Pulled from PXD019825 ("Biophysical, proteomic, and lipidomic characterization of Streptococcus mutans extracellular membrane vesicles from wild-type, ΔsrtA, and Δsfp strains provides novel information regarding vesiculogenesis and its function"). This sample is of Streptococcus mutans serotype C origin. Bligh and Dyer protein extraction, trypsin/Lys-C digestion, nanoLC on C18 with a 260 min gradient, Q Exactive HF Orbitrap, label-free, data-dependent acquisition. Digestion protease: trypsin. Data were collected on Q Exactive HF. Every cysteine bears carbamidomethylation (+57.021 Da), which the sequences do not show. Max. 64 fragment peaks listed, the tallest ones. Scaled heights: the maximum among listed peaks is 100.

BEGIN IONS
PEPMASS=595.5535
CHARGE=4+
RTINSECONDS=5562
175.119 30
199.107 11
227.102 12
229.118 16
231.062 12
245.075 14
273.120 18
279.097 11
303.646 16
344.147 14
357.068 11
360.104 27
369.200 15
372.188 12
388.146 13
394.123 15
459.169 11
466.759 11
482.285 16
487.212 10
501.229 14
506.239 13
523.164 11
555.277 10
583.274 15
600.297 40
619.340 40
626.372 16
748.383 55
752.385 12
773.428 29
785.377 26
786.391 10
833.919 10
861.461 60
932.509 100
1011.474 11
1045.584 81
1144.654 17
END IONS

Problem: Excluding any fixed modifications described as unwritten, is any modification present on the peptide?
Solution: No, there is none to report.

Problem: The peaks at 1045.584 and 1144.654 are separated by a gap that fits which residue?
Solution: Here the gap is 99.070, a match for valine (V) with its residue mass of 99.068.

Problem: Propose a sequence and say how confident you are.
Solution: IDSGQVIYDDEVIAIEHLGHR (very high)

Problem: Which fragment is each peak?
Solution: y1 (175.119), y3 (369.200), y4 (482.285), y5 (619.340), y6 (748.383), y7 (861.461), y8 (932.509), y8++ (466.759), y9 (1045.584), y10 (1144.654), y13++ (752.385), y14++ (833.919), b2 (229.118), b5 (501.229), b6 (600.297), b6-NH3 (583.274), internal DD (231.062), internal DE (245.075), internal SGQ (273.120), internal YD (279.097), internal DEV (344.147), internal DDE (360.104), internal SGQV (372.188), internal DSGQ (388.146), internal YDD (394.123), internal DDEV (459.169), internal YDDE (523.164)

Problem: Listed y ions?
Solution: y1, y3, y4, y5, y6, y7, y8, y9, y10, y13 and y14.

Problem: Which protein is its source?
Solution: Amino acid ABC transporter ATP-binding protein (IGS65_002405, A0AAX1K3Q5), residues 53 to 73.